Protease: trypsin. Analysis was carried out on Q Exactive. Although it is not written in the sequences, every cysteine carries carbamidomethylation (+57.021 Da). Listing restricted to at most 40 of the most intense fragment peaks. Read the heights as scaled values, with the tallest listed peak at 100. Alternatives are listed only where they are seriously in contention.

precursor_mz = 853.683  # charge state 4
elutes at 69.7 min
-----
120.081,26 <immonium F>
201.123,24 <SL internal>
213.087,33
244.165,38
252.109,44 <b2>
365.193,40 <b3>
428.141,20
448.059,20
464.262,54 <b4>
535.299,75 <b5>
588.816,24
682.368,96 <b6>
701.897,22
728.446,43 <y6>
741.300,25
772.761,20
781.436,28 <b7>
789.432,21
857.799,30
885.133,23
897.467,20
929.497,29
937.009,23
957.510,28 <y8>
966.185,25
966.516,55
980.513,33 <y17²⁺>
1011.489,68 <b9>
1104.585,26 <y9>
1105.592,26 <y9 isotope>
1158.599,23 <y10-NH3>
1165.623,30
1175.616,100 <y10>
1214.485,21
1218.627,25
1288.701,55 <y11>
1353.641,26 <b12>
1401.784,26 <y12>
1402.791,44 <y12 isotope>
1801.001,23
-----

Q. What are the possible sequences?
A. HNLVAFVDDLNDVQDDSLLIAFNDRPTNLK, 99%